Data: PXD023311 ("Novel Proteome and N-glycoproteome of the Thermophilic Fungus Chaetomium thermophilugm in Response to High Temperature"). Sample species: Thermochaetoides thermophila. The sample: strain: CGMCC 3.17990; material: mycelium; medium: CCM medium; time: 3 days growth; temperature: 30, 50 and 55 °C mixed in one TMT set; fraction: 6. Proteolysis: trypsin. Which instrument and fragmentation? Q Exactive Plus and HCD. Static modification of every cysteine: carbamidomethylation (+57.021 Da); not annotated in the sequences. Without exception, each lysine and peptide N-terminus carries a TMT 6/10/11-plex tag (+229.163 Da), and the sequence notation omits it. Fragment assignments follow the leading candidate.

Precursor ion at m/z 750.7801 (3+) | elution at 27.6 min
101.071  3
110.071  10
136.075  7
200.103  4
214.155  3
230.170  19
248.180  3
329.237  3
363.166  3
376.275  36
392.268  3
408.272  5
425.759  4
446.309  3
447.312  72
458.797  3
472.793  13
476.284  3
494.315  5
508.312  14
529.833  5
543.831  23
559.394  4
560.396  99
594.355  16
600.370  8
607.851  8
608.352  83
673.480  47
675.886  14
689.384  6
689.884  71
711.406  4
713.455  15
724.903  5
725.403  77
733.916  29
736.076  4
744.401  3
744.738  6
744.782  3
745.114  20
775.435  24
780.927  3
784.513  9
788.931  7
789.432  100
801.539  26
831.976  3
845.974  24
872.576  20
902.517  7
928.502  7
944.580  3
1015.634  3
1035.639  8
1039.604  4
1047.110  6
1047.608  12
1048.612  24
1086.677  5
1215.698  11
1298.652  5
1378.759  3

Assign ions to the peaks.
y1 +K 376.28, y2 +A 447.31, y3 +L 560.40, y4 +I 673.48, y5 +Q 801.54, y6 +A 872.58, y7 +Y 1035.64, b1 +V 329.24, b3++ +KE 408.27, b4 +E 944.58, b4++ 472.79, b5++ +A 508.31, b6++ +A 543.83, b7 +E 1215.70, b7++ 608.35, b8 +Y 1378.76, b8++ 689.88, b9++ +A 725.40, b10++ +Q 789.43, b11++ +I 845.97, b12++ +L 902.52, y5-NH3 784.51, p-H2O+++ 744.78, AQ internal 200.10, YAQ internal 363.17, imm Q 101.07, imm Y 136.08, intact tag 230.17

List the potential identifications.
VKEEAAEYAQILAK (high, 99%)

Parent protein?
40S ribosomal protein S6 (CTHT_0005340, G0RY43, Chaetomium thermophilum), residues 204 to 217.

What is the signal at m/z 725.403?
Ion: b9++. m/z: 725.403. Corresponds to the first 9 residues (VKEEAAEYA), charge 2+.

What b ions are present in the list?
b1, b3, b4, b5, b6, b7, b8, b9, b10, b11 and b12.

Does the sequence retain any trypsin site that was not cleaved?
Yes; the enzyme missed 1, after K2.